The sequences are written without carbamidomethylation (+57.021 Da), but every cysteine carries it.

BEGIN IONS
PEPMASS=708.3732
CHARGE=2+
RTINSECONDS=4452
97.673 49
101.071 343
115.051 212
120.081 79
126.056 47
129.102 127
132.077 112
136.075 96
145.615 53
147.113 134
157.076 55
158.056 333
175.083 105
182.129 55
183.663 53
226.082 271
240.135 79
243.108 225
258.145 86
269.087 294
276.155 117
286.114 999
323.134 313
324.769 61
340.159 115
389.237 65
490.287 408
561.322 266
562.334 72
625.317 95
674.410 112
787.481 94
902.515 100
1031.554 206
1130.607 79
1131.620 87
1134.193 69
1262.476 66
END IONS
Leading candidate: [+43.0058]-NQVEDLLATLEK
Estimated probability: 99%
Modifications: carbamylation on the N-terminus; Formula: C60H102N16O23; Calculated monoisotopic mass: 1414.7304 Da; Cleavages seen: 11 of 11; Protein match: Nicastrin (NCSTN, Q92542); Position in protein: 392-403; Protein's organism: Homo sapiens; Observed mass: 1414.732 Da; Order taken from the database: none
Peak assignments: 101.071 = imm Q, 129.102 = y1-H2O, 147.113 = y1, 158.056 = b1, 258.145 = y2-H2O, 269.087 = b2-NH3, 276.155 = y2, 286.114 = b2, 389.237 = y3, 490.287 = y4, 561.322 = y5, 674.410 = y6, 787.481 = y7, 902.515 = y8, 1031.554 = y9

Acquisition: The sample under study is from Homo sapiens. Sample conditions: material: lung tissue; clinical group: lung squamous cell carcinoma tumor; method: label-free LC-MS/MS, Q Exactive, basic reversed-phase fractionation; fraction: bRPLC fraction 06. Digestion enzyme: trypsin. How were the ions fragmented? By HCD.